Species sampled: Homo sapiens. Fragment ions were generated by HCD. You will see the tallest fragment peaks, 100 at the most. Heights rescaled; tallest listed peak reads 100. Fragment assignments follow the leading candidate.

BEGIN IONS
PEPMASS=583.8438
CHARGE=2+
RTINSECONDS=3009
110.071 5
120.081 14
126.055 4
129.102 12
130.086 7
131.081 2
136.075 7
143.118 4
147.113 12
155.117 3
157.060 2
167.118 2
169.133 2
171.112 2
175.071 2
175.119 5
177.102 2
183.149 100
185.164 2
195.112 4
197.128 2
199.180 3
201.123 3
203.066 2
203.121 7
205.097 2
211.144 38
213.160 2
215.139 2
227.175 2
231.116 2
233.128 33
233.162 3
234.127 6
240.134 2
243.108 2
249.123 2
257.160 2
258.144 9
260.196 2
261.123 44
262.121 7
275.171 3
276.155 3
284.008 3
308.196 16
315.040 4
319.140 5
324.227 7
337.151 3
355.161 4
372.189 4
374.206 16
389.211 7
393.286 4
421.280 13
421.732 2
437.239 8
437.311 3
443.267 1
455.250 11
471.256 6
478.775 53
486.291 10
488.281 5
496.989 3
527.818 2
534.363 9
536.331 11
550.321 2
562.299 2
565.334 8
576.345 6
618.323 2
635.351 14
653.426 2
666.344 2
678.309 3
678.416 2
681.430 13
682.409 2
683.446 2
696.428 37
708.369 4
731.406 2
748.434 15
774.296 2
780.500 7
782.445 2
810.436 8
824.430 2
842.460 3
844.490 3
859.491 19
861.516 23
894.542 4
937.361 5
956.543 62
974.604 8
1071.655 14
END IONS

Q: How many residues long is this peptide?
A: It has 10 residues.

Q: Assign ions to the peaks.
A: 129.102 [y_1-H2O], 130.086 [y_1-NH3], 136.075 [immonium Y], 147.113 [y_1], 167.118 [internal PP-CO], 183.149 [a_2], 195.112 [internal PP], 211.144 [b_2], 233.128 [internal PY-CO], 258.144 [y_2-H2O], 261.123 [internal PY], 276.155 [y_2], 308.196 [b_3], 374.206 [internal IPY], 421.280 [internal LPPL], 421.732 [y_7-NH3++], 437.239 [internal PPLE], 443.267 [a_4], 471.256 [b_4], 478.775 [y_8++], 486.291 [y_4], 565.334 [y_5-H2O], 678.416 [y_6-H2O], 696.428 [y_6], 842.460 [y_7-NH3], 859.491 [y_7], 956.543 [y_8]

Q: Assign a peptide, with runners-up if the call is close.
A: PIPYLPPLEK (99%)

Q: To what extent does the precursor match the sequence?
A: The m/z calculates to 583.8446, so the error is -1.4 ppm.

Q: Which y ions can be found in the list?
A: y1, y2, y4, y6, y7 and y8.

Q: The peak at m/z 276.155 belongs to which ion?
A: Assignment for m/z 276.155: y_2, i.e. the last 2 residues (EK), charge 1+.